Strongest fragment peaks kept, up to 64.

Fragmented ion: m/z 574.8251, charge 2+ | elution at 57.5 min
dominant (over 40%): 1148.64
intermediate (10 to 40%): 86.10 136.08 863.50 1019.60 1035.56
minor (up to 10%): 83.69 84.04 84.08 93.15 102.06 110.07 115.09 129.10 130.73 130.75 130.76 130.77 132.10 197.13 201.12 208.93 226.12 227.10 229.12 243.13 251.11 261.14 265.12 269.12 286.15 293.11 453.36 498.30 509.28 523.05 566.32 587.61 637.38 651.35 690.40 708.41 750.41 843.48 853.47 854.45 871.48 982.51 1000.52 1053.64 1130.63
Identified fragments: 84.04 immonium E-H2O | 86.10 immonium L/I | 102.06 a(1) | 132.10 y(1) | 136.08 immonium Y | 243.13 y(2)-H2O | 261.14 y(2) | 269.12 b(2)-NH3 | 286.15 b(2) | 498.30 b(4) | 509.28 b(8)(2+) | 637.38 b(5)-NH3 | 651.35 y(5) | 708.41 b(6)-NH3 | 750.41 y(6) | 863.50 y(7) | 871.48 b(7)-NH3 | 1000.52 b(8)-NH3 | 1019.60 y(8) | 1148.64 parent
Peptide: ERLVRAYEL (prob. 99%)
Chemical formula: C51H85N15O15
Mass error: +0.6 ppm
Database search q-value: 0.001
Observed mass: 1147.636 Da
Order not shown by the fragments: R5-Y7

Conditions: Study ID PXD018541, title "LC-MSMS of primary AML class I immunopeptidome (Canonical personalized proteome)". The biological source of the sample is Homo sapiens. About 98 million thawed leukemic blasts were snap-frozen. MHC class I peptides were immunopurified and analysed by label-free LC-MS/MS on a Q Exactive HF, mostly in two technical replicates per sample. Sample conditions: material: leukemic blasts; clinical group: acute myeloid leukemia; extract: MHC class I peptides. Take into account that no protease digestion was applied to these peptides. For these measurements the instrument was Q Exactive HF.